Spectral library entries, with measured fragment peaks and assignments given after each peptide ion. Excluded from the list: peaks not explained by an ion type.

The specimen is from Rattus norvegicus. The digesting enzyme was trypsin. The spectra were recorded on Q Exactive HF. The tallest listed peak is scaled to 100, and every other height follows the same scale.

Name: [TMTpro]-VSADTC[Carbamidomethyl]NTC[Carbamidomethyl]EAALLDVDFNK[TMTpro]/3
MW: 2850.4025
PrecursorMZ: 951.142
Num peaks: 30
120.081 14 F immonium
290.080 11 internal-C[Carbamidomethyl]E
305.214 18 whole tag
361.118 13 internal-C[Carbamidomethyl]EA
404.283 14 b(1)
451.320 46 y(1)
562.352 10 b(3)
565.363 28 y(2)
677.379 25 b(4)
712.431 30 y(3)
778.427 30 b(5)
827.458 45 y(4)
920.446 7 b(6)-H2O
926.527 21 y(5)
938.456 35 b(6)
1024.520 6 y(6)-NH3
1041.554 42 y(6)
1052.500 32 b(7)
1135.535 38 b(8)-H2O
1153.547 100 b(8)
1154.638 28 y(7)
1267.725 10 y(8)
1295.562 14 b(9)-H2O
1313.579 10 b(9)
1338.762 6 y(9)
1425.598 21 b(10)-NH3
1442.621 18 b(10)
1496.634 16 b(11)-NH3
1513.658 21 b(11)
1584.697 15 b(12)
Est. probability: 99%

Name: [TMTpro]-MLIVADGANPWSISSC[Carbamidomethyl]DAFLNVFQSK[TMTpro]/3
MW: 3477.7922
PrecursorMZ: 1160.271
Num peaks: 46
120.081 4 F immonium
159.092 3 W immonium
244.093 3 internal-ADG
256.145 10 internal-PW-CO
284.139 8 internal-PW
286.139 2 internal-VAD
305.214 4 whole tag
347.102 4 internal-C[Carbamidomethyl]DA
353.161 18 internal-PWS-H2O
371.171 7 internal-PWS
375.203 2 internal-FLN
436.255 9 b(1)
451.320 19 y(1)
538.352 32 y(2)
549.339 17 b(2)
634.428 3 a(3)
648.401 2 y(3)-H2O
649.383 5 y(3)-NH3
662.423 39 b(3)
666.411 23 y(3)
761.491 51 b(4)
813.479 58 y(4)
832.528 28 b(5)
912.547 16 y(5)
947.555 34 b(6)
1004.577 23 b(7)
1009.566 4 y(6)-NH3
1026.590 35 y(6)
1047.619 5 a(8)
1075.615 48 b(8)
1139.675 20 y(7)
1171.642 7 b(9)-H2O
1189.657 100 b(9)
1286.709 10 b(10)
1286.741 13 y(8)
1357.781 6 y(9)
1444.796 5 a(11)
1455.767 7 b(11)-NH3
1472.788 3 b(11)
1472.798 11 y(10)
1541.809 9 b(12)-H2O
1559.822 5 b(12)
1632.840 4 y(11)
1654.895 8 b(13)-H2O
1719.870 4 y(12)
1806.903 9 y(13)
Est. probability: 99%